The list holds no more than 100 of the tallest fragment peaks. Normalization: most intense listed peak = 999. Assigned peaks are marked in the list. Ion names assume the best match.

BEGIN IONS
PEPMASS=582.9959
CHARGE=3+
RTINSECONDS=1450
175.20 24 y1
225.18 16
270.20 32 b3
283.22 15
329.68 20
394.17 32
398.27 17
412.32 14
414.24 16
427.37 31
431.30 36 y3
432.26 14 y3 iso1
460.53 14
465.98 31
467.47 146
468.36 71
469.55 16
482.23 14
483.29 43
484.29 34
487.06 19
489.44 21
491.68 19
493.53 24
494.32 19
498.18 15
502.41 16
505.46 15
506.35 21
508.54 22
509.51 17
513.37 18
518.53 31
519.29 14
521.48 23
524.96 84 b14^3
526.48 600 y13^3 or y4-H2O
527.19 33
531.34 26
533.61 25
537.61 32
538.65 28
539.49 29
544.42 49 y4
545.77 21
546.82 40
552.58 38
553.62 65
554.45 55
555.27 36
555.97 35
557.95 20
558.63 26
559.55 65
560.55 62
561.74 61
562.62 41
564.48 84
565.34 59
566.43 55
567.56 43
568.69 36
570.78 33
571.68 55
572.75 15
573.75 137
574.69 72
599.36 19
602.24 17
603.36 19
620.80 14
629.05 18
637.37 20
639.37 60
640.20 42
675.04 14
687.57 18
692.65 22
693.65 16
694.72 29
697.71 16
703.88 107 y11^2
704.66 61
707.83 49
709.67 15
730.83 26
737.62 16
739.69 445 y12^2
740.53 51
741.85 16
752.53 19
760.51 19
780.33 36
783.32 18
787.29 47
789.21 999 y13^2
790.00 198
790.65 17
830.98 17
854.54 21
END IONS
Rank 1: AVVAEYKAEELIQKR
Conf.: firm
Modified residues: none; Chemical formula: C78H131N21O24; Share of listed intensity explained: 44%; Bonds covered: 6 of 14; Order not shown by the fragments: A1-V2, E5-L11, Q13-K14

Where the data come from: Origin (species): Trypanosoma brucei brucei TREU927. The sample: strain: TREU927; material: affinity-purified mitoribosomal small subunit assembly intermediate. Digestion protease: trypsin. Mass spectrometer used: LTQ Orbitrap Elite. Fragment m/z values are accurate only to about 0.5.